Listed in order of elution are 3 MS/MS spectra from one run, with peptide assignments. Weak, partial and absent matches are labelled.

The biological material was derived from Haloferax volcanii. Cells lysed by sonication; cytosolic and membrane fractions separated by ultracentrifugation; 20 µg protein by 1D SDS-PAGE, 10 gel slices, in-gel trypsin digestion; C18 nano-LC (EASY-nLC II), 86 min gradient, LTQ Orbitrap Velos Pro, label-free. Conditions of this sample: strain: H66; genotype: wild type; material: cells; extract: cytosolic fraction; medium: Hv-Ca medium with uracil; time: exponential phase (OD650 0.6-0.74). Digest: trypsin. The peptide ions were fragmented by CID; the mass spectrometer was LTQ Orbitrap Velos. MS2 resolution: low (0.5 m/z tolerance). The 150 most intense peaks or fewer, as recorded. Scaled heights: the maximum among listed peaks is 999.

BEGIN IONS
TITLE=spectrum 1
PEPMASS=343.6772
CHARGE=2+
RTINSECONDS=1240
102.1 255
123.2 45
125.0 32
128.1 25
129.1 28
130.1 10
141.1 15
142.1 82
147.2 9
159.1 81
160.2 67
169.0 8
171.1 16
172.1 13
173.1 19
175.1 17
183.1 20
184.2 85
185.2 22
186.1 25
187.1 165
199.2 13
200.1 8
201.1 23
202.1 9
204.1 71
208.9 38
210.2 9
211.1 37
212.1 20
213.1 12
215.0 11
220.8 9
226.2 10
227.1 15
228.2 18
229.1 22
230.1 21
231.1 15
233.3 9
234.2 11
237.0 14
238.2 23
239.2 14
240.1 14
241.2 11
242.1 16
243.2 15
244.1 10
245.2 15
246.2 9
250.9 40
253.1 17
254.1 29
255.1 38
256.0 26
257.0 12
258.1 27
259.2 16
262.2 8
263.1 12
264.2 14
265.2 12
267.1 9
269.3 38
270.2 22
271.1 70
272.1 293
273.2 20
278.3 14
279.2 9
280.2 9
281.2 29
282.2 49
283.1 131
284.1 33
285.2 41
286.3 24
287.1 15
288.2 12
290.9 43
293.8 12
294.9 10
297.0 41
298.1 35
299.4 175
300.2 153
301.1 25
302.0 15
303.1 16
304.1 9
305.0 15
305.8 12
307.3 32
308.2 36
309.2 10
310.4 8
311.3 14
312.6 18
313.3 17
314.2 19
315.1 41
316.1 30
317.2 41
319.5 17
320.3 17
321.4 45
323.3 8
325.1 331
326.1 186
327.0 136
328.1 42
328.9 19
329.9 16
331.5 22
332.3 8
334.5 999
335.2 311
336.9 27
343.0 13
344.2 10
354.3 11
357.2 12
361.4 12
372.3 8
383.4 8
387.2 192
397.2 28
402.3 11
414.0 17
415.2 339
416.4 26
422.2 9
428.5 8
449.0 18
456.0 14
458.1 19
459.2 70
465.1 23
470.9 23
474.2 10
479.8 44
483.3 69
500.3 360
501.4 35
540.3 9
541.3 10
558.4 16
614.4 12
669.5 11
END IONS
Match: no confident match

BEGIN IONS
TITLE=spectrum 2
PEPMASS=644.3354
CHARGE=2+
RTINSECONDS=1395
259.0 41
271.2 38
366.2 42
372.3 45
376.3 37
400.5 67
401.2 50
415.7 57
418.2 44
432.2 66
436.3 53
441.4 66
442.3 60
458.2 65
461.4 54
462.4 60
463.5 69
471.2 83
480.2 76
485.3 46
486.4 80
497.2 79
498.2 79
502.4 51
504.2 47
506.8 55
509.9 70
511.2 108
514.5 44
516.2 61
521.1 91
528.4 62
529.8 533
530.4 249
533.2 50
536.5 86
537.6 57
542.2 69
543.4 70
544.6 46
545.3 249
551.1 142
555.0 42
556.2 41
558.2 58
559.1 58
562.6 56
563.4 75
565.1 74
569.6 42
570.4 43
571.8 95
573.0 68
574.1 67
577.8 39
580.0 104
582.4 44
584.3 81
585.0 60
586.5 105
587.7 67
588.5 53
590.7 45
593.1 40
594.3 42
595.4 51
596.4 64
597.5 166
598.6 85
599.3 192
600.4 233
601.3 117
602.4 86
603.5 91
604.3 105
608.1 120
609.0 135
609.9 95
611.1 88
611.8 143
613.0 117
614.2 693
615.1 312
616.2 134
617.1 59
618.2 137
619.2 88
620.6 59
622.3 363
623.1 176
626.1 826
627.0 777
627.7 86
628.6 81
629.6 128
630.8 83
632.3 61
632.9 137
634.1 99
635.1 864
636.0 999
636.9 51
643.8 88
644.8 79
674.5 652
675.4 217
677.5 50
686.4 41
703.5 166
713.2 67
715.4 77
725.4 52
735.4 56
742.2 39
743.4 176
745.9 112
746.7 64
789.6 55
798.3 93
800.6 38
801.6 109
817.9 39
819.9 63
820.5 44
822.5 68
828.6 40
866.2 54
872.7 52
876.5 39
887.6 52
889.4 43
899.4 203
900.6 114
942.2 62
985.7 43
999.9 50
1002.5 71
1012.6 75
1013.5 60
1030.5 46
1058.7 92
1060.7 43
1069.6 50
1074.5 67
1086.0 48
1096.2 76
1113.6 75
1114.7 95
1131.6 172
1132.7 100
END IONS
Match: RGPTSDEGVLTR
P(correct): 90%
Other possibilities: nothing close
Calculated mass: 1286.6579 Da | Share of listed intensity explained: 24% | Bond coverage: 7 of 11 | From protein: Signal peptidase I (sec11b, D4GYJ8) | Residues: 15-26
Fragment ions:
parent-H2O²⁺ 635.1
b6 614.2
y6 674.5
b6 iso1 615.1
y5 545.3
y6 iso1 675.4
b9 899.4
b7 743.4
y11 1131.6
b9 iso1 900.6
y11 iso1 1132.7
a5 or y4-NH3 471.2
b10 1012.6
y10 1074.5
b6-H2O 596.4
b10 iso1 1013.5
b7-H2O 725.4
y8 876.5

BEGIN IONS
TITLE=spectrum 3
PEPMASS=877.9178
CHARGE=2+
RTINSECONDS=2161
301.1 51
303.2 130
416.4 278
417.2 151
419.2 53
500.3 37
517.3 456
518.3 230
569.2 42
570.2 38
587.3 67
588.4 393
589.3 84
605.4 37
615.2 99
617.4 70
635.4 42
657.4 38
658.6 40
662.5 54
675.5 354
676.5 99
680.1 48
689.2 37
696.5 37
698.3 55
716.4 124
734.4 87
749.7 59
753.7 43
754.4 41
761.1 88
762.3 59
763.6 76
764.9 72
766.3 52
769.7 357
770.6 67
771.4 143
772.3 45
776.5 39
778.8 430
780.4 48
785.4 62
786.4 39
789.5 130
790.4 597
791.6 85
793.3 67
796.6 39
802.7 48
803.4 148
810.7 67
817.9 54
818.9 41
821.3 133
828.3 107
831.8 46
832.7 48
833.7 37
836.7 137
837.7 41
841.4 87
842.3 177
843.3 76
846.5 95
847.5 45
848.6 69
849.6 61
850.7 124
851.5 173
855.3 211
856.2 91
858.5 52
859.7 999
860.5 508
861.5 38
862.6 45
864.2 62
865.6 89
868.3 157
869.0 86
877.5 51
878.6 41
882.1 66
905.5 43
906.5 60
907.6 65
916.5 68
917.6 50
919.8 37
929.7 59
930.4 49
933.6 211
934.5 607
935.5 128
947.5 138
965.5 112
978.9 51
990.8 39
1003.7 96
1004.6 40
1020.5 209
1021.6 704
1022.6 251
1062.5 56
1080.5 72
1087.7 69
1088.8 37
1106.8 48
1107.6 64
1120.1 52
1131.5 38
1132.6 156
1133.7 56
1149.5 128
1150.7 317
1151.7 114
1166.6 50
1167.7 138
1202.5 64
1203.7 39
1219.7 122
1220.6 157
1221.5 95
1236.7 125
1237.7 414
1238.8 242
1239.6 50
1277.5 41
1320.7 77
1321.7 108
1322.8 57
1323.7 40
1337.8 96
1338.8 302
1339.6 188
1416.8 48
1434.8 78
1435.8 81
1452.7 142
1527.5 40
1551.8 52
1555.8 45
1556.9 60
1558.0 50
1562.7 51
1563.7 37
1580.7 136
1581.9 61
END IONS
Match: ADETSEYVGSKDGLGAR
P(correct): 70%
Other possibilities: nothing close
Fragment ions:
b10-H2O 1021.6
y9 860.5
y6 588.4
y13 1338.8
y4 416.4
b10-H2O iso1 1022.6
b4 417.2
y8 803.4
b14 1452.7
b11 1167.7
b16 1580.7
y3 303.2
b11-H2O 1149.5
y7 716.4
y13-NH3 or b13-H2O 1321.7
b6-H2O 615.2
parent-H2O²⁺ 869.0
y6 iso1 589.3
b14-H2O 1434.8
y13-H2O 1320.7
y15-NH3 1551.8
b16-H2O 1562.7
y9 iso1 861.5
a6 605.4